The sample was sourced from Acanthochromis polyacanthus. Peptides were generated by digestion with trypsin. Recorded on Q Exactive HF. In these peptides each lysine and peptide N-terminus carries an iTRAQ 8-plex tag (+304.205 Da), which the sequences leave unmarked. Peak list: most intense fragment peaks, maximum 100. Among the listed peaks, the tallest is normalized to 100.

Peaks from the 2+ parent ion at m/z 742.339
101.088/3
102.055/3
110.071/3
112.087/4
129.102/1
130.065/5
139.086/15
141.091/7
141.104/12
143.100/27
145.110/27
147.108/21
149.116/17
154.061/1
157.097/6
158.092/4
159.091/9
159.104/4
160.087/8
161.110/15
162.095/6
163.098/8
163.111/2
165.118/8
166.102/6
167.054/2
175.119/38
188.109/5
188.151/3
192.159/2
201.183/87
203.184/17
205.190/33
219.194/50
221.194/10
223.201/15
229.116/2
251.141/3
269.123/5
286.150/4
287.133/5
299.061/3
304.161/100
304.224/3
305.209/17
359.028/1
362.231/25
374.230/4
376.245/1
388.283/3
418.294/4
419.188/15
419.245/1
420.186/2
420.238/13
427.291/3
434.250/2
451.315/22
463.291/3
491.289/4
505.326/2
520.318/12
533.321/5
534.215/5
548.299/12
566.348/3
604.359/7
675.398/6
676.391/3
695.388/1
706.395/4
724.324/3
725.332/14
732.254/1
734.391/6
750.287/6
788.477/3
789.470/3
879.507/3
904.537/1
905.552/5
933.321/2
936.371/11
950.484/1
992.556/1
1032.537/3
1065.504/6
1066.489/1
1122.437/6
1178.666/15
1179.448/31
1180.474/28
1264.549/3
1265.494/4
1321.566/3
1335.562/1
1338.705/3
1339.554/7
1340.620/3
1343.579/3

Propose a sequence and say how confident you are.
  GWWSEDDER: 99%

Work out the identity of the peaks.
102.055 = immonium E, 112.087 = immonium R-NH3, 158.092 = y1-NH3, 159.091 = immonium W, 175.119 = y1, 286.150 = y2-H2O, 287.133 = y2-NH3, 304.161 = y2, 362.231 = b1, 419.188 = y3, 520.318 = a2, 534.215 = y4, 706.395 = a3, 734.391 = b3, 750.287 = y6, 936.371 = y7, 1065.504 = b6, 1122.437 = y8
Likely interfering peptide: DLAALEDK/2 at m/z 741.93, with 451.315 = y1, 533.321 = b2, 566.348 = y2, 604.359 = b3, 675.398 = b4, 695.388 = y3, 788.477 = b5, 879.507 = y5